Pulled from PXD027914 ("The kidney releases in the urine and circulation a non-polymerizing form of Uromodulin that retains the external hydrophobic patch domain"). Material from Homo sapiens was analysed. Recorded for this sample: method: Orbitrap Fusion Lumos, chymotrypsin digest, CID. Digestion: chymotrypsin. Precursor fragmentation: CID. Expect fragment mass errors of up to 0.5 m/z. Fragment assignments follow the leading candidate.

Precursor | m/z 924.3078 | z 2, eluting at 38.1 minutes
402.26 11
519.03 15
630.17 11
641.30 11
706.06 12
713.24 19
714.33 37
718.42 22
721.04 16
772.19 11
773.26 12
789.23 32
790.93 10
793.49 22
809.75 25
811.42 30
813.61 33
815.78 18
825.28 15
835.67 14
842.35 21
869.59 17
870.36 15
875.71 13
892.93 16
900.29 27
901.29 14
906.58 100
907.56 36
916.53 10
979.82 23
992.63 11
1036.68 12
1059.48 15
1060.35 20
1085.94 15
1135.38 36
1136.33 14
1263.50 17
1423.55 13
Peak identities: {"b10": 1135.38, "b7": 789.23, "b8-H2O": 900.29, "b6": 718.42, "y6": 713.24, "b11": 1263.50, "y9": 1059.48, "b10 13C": 1136.33, "b12": 1423.55, "b7-NH3": 772.19}
Possible identities:
#1 QC[+57.0215]PDGC[+57.0215]AEGC[+57.0215]QC[+57.0215]DSGF [strong, 90%]
Molecular formula: C69H102N22O30S4; Theoretical neutral mass: 1846.6015 Da; Precursor error: -0.2 ppm; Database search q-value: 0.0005; From protein: IgGFc-binding protein (FCGBP, Q9Y6R7); Taxon: Homo sapiens; Precursor neutral mass: 1846.601 Da